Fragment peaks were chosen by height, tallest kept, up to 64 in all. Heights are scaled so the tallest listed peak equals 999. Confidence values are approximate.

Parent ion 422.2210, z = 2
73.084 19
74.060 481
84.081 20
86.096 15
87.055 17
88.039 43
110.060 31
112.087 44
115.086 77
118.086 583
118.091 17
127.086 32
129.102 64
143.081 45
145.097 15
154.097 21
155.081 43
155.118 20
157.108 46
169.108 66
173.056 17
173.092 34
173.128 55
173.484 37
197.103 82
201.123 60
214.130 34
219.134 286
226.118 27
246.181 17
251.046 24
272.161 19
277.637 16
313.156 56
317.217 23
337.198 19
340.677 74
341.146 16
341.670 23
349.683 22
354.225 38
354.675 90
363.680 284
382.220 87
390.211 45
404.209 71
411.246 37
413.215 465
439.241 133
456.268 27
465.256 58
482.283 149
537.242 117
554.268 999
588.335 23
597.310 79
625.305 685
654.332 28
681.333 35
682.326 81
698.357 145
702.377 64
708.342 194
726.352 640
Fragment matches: 118.086 is y1 +V, 219.134 is y2 +T, 214.130 is b2 +RG, 382.220 is b4 +PA, 439.241 is b5 +G, 554.268 is b6 +D, 277.637 is b6^2, 625.305 is b7 +A, 313.156 is b7^2, 726.352 is b8 +T, 363.680 is b8^2, 201.123 is y2-18, 272.161 is y3-18, 197.103 is b2-17, 537.242 is b6-17, 708.342 is b8-18, 354.675 is b8-18^2, 354.225 is a4, 411.246 is a5, 597.310 is a7, 698.357 is a8, 413.215 is prec-18^2, 127.086 is int. GP-28, 145.097 is int. AT-28, 155.081 is int. GP, 173.056 is int. GD, 173.092 is int. AT, 226.118 is int. GPA, 341.146 is int. PAGD, 74.060 is T immonium, 88.039 is D immonium, 112.087 is R-17 immonium
Peptide: RGPAGDATV (0.99)
Molecular formula: C34H58N12O13 | Intensity explained: 82% | Neutral mass: 842.427 Da

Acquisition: Sample source (organism): Homo sapiens. Experimental condition: run type: fraction series; strain: SK-N-MC expressing HLA-A*02:01; material: cells; health: Ewing sarcoma; treatment: interferon gamma; dose: 100 IU/mL; time: 24 h; extract: HLA class I peptides (bb7.2 immunoprecipitation); fraction: 8. The spectra come from peptides that were not subjected to protease digestion. Which instrument and fragmentation? Orbitrap Fusion and HCD.